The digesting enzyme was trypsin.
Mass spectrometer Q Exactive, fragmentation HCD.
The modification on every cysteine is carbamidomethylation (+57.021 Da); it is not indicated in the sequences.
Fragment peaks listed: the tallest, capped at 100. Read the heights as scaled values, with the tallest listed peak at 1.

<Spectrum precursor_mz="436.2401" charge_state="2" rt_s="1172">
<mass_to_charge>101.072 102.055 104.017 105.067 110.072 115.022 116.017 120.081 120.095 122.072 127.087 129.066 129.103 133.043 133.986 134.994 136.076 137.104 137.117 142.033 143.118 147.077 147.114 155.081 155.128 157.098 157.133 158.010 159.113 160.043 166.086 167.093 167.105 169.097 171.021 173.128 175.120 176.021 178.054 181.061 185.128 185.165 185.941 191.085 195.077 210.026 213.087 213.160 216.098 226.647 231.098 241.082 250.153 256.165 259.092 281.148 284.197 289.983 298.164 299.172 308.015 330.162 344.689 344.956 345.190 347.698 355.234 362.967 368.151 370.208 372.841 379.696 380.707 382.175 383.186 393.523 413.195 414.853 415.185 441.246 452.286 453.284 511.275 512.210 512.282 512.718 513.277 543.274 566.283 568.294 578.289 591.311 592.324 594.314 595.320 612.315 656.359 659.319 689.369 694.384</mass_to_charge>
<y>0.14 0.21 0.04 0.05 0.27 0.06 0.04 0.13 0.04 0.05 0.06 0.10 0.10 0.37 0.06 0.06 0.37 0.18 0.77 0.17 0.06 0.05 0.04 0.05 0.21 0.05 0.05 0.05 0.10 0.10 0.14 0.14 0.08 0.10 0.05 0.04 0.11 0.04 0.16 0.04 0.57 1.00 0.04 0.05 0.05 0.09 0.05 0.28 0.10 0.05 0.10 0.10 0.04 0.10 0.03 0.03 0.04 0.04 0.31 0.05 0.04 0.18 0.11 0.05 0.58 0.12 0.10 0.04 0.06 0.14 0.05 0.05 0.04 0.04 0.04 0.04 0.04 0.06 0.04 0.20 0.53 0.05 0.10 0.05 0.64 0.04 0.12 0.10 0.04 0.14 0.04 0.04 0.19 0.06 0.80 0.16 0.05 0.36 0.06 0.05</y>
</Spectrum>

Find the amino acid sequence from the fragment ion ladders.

The neutral mass calculated from the precursor m/z 436.2401 and charge 2+ is 870.466 Da.

y series, C-terminal residue first, counted from water plus a proton (19.018):
y1 185.128: +166.110 = R(+10.01)
y2 299.172: +114.044 = N
y3 370.208: +71.036 = A
y4 441.246: +71.038 = A
y5 512.282: +71.036 = A
y6 659.319: +147.037 = M(+15.99)
From the final y ion to the full peptide (MH+): 212.15 = a gap that could be L/I + V

Reading, N- to C-terminus: {212.15}M[Oxidation]AAANR[Label:13C(6)15N(4)] (unresolved stretches are given as masses).

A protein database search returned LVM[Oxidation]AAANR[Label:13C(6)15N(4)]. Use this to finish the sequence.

The gap of 212.15 is LV, calculated 212.152.
Calculated mass 870.462 Da; observed 870.466 Da.

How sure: 99%
Assigned peaks:
mz,ion
185.128,y1
185.165,a2
213.160,b2
298.164,y6-CH4SO 2+
299.172,y2
330.162,y6 2+
347.698,y7-CH4SO 2+
370.208,y3
379.696,y7 2+
441.246,y4
512.282,y5
595.320,y6-CH4SO
659.319,y6
694.384,y7-CH4SO